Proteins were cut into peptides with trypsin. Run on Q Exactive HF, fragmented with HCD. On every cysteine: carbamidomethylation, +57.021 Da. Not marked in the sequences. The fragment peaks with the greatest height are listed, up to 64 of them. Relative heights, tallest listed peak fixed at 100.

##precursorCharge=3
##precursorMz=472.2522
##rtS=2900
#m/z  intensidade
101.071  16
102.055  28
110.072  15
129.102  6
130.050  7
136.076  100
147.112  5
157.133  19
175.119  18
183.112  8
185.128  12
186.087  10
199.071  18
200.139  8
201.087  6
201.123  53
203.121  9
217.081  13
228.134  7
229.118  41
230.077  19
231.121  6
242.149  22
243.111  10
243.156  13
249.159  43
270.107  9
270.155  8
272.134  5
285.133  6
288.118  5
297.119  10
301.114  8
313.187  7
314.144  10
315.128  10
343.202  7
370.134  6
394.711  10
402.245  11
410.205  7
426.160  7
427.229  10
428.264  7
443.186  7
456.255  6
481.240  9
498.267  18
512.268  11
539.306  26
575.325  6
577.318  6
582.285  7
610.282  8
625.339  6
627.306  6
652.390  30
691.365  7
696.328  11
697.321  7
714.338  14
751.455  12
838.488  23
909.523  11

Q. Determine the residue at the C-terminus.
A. Arginine, written R.

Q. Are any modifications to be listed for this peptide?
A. No, nothing to report.

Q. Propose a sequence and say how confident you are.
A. YLNDASVLHNLR (99%)

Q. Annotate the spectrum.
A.
ion	m/z
imm H	110.07
imm Y	136.08
y1	175.12
a2	249.16
y4++	270.16
internal NDA	301.11
y3	402.25
y4	539.31
y5	652.39
y6	751.46
y7	838.49
y8	909.52

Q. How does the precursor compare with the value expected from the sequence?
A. By calculation the m/z is 472.2528, which means an error of -1.2 ppm.

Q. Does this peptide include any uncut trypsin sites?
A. No, none.